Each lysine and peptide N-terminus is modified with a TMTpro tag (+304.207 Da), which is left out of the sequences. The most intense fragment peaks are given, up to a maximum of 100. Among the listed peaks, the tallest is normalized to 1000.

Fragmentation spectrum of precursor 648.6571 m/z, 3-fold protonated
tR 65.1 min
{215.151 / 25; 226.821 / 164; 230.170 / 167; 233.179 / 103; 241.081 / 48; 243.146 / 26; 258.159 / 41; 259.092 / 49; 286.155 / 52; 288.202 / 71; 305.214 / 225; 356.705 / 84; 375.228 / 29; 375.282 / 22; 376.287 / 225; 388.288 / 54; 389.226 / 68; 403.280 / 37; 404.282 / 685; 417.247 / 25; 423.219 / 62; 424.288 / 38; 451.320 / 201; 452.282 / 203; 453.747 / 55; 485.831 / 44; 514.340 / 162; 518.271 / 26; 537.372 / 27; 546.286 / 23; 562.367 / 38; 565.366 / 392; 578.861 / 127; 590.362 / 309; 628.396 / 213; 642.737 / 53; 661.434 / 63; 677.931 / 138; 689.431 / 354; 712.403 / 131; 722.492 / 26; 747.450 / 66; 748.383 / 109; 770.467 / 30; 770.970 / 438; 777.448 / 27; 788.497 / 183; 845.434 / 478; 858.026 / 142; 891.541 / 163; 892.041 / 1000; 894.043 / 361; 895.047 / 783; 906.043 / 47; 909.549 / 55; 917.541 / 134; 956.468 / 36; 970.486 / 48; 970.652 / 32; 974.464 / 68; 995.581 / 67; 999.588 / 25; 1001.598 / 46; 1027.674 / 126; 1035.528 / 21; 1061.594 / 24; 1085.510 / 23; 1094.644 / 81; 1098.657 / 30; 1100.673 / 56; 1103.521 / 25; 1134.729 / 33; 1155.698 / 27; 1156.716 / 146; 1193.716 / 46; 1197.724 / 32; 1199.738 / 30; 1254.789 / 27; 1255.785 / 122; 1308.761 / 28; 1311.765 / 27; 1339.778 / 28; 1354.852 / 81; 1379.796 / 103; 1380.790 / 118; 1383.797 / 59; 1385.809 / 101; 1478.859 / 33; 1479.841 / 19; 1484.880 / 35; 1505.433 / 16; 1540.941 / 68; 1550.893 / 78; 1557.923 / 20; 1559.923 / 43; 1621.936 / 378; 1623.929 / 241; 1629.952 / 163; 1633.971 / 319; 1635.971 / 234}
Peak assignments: 845.434 y(7), 565.366 b(2), 305.214 whole tag, 452.282 b(1), 712.403 b(3), 748.383 y(6), 288.202 y(2), 423.219 y(7)^2, 970.486 b(5), 424.288 a(1), 956.468 y(8)-H2O, 537.372 a(2), 777.448 b(4)-CH4SO, 1103.521 y(9), 417.247 y(3), 1085.510 y(9)-H2O, 546.286 y(4), 1035.528 b(6)-CH4SO
Candidates, best first: {"FLM[+15.9949]EEEPTTEEIR": "90%"}
Calculated mass: 1942.9518 Da | Precursor mass error: -1.2 ppm | Explained intensity: 16% | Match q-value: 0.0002 | Organism: Bdellovibrio bacteriovorus | Neutral mass: 1942.949 Da | Order not fixed by the main ion series: I12-R13
Likely also present: VWVVEGSKK (3+), giving 451.320 y(1), 590.362 b(2), 689.431 b(3), 788.497 b(4), 917.541 b(5), 970.652 y(3), 1027.674 y(4), 1061.594 b(7), 1156.716 y(5), 1255.785 y(6), 1354.852 y(7), 1540.941 y(8)

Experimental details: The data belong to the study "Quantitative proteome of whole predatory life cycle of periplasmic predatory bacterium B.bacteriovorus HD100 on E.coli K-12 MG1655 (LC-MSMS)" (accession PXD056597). The biological source of the sample is Bdellovibrio bacteriovorus HD100. Recorded for this sample: strain: HD100 and K-12 MG1655; material: cell pellet; genotype: wild type; medium: Ca/HEPES buffer. Digestion was done with trypsin. Analysis was carried out on Orbitrap Fusion Lumos.